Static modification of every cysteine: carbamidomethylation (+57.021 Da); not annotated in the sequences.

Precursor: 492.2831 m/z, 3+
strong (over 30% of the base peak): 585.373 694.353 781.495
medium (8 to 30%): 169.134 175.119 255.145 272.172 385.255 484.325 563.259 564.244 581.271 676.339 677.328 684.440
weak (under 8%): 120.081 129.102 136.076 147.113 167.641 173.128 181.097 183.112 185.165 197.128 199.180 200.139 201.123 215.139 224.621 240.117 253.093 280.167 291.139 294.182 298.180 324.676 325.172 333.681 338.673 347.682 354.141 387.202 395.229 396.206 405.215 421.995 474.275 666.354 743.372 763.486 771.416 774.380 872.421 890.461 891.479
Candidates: {"QVTHDIPVTVIPR": "very high"}
PTMs: none
Calculated monoisotopic mass: 1473.8304 Da
Mass error: -2.0 ppm
Explained intensity: 89%
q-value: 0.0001
Protein: Checkpoint protein (LOC113499535, A0A7E5W594)
Position in protein: 130-142
Organism: Trichoplusia ni
Peak identities: 169.134 is int PV-CO | 173.128 is int VT-CO | 175.119 is y1 | 183.112 is int VT-H2O | 197.128 is int PV | 200.139 is a2 | 201.123 is int VT | 224.621 is b4-H2O++ | 253.093 is int HD | 255.145 is y2-NH3 | 272.172 is y2 | 291.139 is b5++ | 338.673 is b6-H2O++ | 347.682 is b6++ | 354.141 is int THD | 385.255 is y3 | 387.202 is b7-H2O++ | 396.206 is b7++ | 484.325 is y4 | 563.259 is b5-H2O | 564.244 is b5-NH3 | 581.271 is b5 | 585.373 is y5 | 666.354 is a6 | 676.339 is b6-H2O | 677.328 is b6-NH3 | 684.440 is y6 | 694.353 is b6 | 763.486 is y7-H2O | 774.380 is b7-NH3 | 781.495 is y7 | 890.461 is b8

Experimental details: The study covers Spodoptera frugiperda and Trichoplusia ni. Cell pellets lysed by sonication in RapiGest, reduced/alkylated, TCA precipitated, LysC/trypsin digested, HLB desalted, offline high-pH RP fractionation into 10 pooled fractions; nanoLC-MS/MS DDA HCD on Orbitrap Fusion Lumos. Recorded for this sample: strain: High Five; material: cells; extract: tryptic peptides, high pH reversed-phase prefractionated; method: MaxQuant Andromeda peak list, HCD FTMS. Proteolysis: trypsin. Fragment peaks have been charge-reduced to 1+ wherever their charge could be determined.